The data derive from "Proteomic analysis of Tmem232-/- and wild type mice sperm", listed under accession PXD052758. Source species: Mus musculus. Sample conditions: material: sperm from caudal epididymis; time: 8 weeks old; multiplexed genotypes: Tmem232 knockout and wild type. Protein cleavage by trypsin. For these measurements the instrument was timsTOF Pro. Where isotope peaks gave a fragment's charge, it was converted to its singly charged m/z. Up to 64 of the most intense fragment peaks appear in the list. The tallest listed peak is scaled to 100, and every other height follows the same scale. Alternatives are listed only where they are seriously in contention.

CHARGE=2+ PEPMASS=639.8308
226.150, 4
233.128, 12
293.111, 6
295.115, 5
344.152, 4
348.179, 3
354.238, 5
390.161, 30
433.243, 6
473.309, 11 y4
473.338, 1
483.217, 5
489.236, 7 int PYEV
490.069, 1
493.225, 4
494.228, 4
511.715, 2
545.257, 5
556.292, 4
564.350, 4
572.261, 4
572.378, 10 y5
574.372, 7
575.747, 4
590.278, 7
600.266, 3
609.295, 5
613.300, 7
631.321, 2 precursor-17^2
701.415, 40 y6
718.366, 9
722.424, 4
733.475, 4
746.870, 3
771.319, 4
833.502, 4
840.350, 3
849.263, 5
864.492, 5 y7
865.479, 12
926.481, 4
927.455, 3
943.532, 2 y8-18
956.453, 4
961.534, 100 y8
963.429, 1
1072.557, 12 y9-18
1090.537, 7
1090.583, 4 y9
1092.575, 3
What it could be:
1. STEPYEVTKPK 99%
Modifications: none | Calculated monoisotopic mass: 1277.6503 Da | Bonds covered: 6 of 10 | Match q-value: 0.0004 | Protein match: Sterile alpha motif domain-containing protein 15 (Samd15, F6XZJ7) | Location: 149-159 | Protein's organism: Mus musculus